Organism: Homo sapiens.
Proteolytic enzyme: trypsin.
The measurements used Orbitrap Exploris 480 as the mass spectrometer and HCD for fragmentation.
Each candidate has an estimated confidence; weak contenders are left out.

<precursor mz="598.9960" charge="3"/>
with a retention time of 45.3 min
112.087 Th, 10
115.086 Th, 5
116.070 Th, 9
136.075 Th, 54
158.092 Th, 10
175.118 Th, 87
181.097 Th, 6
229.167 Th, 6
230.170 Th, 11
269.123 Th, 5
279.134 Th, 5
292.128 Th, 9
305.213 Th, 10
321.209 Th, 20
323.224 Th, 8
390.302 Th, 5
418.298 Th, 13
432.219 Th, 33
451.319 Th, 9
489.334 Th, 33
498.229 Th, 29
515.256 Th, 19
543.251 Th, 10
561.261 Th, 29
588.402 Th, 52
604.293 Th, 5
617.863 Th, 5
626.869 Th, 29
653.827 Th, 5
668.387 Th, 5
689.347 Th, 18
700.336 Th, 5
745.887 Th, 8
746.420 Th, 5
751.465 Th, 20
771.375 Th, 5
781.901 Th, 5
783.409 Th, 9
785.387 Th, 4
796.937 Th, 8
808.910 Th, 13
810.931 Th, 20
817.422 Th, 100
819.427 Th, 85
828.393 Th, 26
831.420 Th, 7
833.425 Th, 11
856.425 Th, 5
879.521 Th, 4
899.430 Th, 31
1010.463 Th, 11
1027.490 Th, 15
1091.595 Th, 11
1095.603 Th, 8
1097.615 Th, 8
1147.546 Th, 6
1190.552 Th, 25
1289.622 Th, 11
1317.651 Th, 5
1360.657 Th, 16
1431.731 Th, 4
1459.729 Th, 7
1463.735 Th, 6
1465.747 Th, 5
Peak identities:
m/z 175.12: y1
m/z 136.08: Y immonium
m/z 588.40: b3
m/z 489.33: b2
m/z 432.22: y4
m/z 899.43: y9-NH3
m/z 561.26: y5
m/z 828.39: y8-NH3
m/z 1190.55: y11-NH3
m/z 810.93: b13(2+)
m/z 751.47: b4
m/z 689.35: y13(2+)
m/z 1360.66: y13-NH3
m/z 1027.49: y10-NH3
m/z 418.30: b1
m/z 1289.62: y12-NH3
m/z 158.09: y1-NH3
m/z 112.09: R-NH3 immonium
m/z 305.21: tag ion
m/z 543.25: y5-H2O
m/z 292.13: internal-YQ
m/z 617.86: b9(2+)
m/z 700.34: y6-NH3
m/z 771.38: y7-NH3
m/z 653.83: y12(2+)
m/z 390.30: a1
m/z 604.29: y11(2+)
m/z 746.42: b12(2+)
m/z 879.52: b5
Suggested sequence: [TMTpro]-LAVYQAGAREGAER (99%)
Molecular formula: C71[13C]7H128N22[15N]2O24; Calculated mass: 1793.9709 Da; Mass error: -2.6 ppm; Intensity explained: 54%; Backbone bonds with an ion: 9 of 13